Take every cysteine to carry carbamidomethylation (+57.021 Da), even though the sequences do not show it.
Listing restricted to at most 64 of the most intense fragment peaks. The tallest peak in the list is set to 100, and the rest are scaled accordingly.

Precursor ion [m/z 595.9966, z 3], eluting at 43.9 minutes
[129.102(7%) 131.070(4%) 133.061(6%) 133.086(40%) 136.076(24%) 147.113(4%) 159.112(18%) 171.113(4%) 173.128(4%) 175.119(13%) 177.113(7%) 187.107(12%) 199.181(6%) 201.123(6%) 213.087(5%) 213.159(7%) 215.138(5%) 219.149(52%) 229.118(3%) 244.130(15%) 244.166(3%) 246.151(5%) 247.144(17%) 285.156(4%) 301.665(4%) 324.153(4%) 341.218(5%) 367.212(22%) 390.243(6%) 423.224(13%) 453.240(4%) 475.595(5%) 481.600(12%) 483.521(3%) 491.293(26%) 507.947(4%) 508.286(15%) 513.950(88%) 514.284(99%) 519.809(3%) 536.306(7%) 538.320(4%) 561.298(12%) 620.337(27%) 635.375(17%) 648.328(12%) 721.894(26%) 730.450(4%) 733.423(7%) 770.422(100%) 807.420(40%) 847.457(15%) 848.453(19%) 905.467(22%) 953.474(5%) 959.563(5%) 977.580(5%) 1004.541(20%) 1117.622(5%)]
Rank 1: FVPPEVLVGDLETSKR - very high
Modified residues: none; Monoisotopic mass: 1784.9672 Da; Mass error: +0.4 ppm; Explained intensity: 66%; From protein: Glucosidase II subunit alpha (NEZAVI_LOCUS6375, A0A9P0H6F1); Organism: Nezara viridula; Neutral mass: 1784.968 Da; Residues the ladder does not order: F1-V2, P4-V6, S14-K15
Peak assignments:
[129.102(7%)(?) 131.070(4%)(?) 133.061(6%)(?) 133.086(40%)(?) 136.076(24%)(?) 147.113(4%)(?) 159.112(18%)(?) 171.113(4%)(?) 173.128(4%)(?) 175.119(13%)(y1) 177.113(7%)(?) 187.107(12%)(?) 199.181(6%)(?) 201.123(6%)(?) 213.087(5%)(?) 213.159(7%)(?) 215.138(5%)(?) 219.149(52%)(a2) 229.118(3%)(?) 244.130(15%)(?) 244.166(3%)(?) 246.151(5%)(y4²⁺) 247.144(17%)(b2) 285.156(4%)(?) 301.665(4%)(y5-H2O²⁺) 324.153(4%)(internal PPE) 341.218(5%)(?) 367.212(22%)(y6²⁺) 390.243(6%)(y3) 423.224(13%)(internal VPPE) 453.240(4%)(y8²⁺) 475.595(5%)(?) 481.600(12%)(y13³⁺) 483.521(3%)(?) 491.293(26%)(y4) 507.947(4%)(?) 508.286(15%)(?) 513.950(88%)(y14³⁺) 514.284(99%)(y14³⁺ M+1) 519.809(3%)(?) 536.306(7%)(internal PPEVL) 538.320(4%)(internal PEVLV) 561.298(12%)(?) 620.337(27%)(y5) 635.375(17%)(internal PPEVLV) 648.328(12%)(?) 721.894(26%)(y13²⁺) 730.450(4%)(?) 733.423(7%)(y6) 770.422(100%)(y14²⁺) 807.420(40%)(?) 847.457(15%)(?) 848.453(19%)(y7) 905.467(22%)(y8) 953.474(5%)(?) 959.563(5%)(?) 977.580(5%)(?) 1004.541(20%)(y9) 1117.622(5%)(y10)]
Another precursor seems to contribute: LSIISHAIAAYSGSLER (3+), giving b2 201.123, y5 561.298, y6 648.328, y9 953.474, b10 977.580

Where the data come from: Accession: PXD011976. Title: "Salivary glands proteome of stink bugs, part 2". Species sampled: Nezara viridula. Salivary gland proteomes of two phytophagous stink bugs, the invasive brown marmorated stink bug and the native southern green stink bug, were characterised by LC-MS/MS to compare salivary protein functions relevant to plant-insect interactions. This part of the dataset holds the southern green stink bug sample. Salivary glands from four mature females dissected, crushed and sonicated in extraction buffer; reduced, alkylated, cleaned up with a 2D Clean-Up Kit, digested in solution with trypsin; LC-MS/MS on Q Exactive Plus, positive ion mode. Recorded for this sample: material: salivary glands; sex and stage: mature female; extract: soluble protein extract, trypsin digest. The peptides come from proteins digested with trypsin. Instrument of acquisition: Q Exactive Plus.